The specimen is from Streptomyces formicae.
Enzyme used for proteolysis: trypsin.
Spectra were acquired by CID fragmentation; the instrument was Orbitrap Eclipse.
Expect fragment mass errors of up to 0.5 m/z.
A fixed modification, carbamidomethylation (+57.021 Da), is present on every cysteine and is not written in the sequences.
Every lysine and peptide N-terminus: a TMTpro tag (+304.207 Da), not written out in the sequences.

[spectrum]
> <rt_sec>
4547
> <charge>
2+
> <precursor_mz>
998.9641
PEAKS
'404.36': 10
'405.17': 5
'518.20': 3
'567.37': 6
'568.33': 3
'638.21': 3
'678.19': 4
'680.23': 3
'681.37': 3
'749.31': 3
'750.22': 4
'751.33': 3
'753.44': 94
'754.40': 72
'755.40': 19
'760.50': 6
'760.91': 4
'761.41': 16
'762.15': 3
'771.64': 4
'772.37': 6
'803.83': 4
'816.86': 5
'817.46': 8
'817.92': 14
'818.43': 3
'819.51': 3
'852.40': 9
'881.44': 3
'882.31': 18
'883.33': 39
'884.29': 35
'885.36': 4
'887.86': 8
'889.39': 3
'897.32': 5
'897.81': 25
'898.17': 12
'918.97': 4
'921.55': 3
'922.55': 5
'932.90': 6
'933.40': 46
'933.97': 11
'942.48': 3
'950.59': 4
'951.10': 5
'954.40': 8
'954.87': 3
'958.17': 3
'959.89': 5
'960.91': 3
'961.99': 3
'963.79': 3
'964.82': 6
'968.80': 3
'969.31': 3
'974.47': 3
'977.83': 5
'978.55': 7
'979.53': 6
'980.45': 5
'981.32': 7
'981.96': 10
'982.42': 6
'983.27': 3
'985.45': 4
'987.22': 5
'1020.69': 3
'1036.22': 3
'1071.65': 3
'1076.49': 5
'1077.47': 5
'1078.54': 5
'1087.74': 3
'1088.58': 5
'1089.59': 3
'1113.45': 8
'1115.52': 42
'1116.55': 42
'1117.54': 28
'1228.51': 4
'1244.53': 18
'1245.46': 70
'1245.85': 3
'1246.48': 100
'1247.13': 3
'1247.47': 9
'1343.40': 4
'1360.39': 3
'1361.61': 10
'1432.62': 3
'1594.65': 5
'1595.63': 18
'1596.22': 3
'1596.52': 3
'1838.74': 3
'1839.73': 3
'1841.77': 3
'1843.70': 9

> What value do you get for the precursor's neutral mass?
1995.914 Da, which is the difference m/z − 1.00728 multiplied by 2.

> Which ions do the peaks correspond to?
m/z 753.44: b_4
m/z 1115.52: b_8
m/z 882.31: y_7
m/z 1244.53: y_11
m/z 404.36: b_1
m/z 978.55: b_7
m/z 567.37: b_2
m/z 1076.49: y_9
m/z 921.55: b_6
m/z 638.21: y_5
m/z 568.33: b_2 isotope

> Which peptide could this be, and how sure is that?
VYADPAGHPFCLCAD
Reliability: near certain, 99%

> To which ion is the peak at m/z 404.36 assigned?
What appears at m/z 404.36 is b_1, namely the first residue (V), charge 1+.

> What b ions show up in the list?
b1, b2, b4, b6, b7 and b8.